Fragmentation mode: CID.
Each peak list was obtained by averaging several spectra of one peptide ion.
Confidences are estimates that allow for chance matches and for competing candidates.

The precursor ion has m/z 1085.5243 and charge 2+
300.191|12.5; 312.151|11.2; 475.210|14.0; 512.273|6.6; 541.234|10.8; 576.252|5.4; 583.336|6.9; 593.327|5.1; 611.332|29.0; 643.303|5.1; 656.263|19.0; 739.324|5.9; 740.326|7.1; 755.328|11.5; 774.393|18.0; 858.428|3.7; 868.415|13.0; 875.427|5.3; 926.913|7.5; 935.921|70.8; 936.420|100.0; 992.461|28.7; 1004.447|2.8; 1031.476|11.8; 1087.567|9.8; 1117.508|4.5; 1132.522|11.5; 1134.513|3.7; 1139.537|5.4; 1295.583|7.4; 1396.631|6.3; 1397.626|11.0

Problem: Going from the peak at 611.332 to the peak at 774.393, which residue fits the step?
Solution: Gap of 163.061 observed, consistent with residue mass 163.063 for tyrosine (Y).

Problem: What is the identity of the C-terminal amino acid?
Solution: Residue: lysine (K).

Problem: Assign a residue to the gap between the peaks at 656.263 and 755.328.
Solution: Gap: 99.065 | Match: valine (V) | Residue mass: 99.068

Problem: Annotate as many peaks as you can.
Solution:
  541.234 y4
  656.263 y5 +D
  755.328 y6 +V
  868.415 y7 +L
  1031.476 y8 +Y
  1132.522 y9 +T
  1295.583 y10 +Y
  1396.631 y11 +T
  935.921 y15(2+)
  992.461 y16(2+) +L
  300.191 b3 +SVL
  611.332 b6 +PDV
  774.393 b7 +Y
  1139.537 b10 +TYT
  926.913 y15-H2O(2+)
  593.327 b6-H2O
  583.336 a6
  312.151 internal PDV
  475.210 internal PDVY
  576.252 internal PDVYT
  739.324 internal PDVYTY
  936.420 y15(2+) 13C

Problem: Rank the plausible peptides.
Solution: SVLPDVYTYTYLVDSC[+57.0215]FK [99%]